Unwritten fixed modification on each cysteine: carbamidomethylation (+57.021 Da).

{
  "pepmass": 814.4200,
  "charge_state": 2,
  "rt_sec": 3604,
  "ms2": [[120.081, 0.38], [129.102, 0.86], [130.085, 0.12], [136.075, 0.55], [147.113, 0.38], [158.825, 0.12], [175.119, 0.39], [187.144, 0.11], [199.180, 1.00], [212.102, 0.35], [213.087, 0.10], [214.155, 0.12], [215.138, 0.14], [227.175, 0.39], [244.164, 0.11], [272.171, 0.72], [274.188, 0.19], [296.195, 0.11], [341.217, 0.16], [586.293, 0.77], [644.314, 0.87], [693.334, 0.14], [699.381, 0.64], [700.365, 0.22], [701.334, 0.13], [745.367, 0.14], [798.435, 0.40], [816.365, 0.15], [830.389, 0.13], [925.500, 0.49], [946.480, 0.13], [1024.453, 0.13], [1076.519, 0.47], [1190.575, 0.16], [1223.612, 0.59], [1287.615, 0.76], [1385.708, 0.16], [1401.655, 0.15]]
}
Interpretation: LINPNMM(+15.99)VLGQEPR, probability 70%; else LINPNM(+15.99)MVLGQEPR, probability 30%
From protein: 26S proteasome non-ATPase regulatory subunit 14 (100113844, A0A7M7G877)
Position in protein: 163-176
Taxon: Nasonia vitripennis
Precursor neutral mass: 1626.825 Da
Labelled peaks for the first candidate: 199.180 (a2) | 644.314 (y11++) | 586.293 (y5) | 1287.615 (y11) | 272.171 (y2) | 699.381 (y6) | 1223.612 (y11-CH4SO) | 1076.519 (y9) | 175.119 (y1) | 227.175 (b2) | 212.102 (int NP) | 341.217 (b3) | 1190.575 (y10) | 1401.655 (y12) | 830.389 (b7) | 701.334 (y12++)

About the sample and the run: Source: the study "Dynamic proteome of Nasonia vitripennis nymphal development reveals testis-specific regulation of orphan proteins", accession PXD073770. Taxon: Nasonia vitripennis. Proteolysis was carried out with trypsin. Note that the instrument was Q Exactive HF.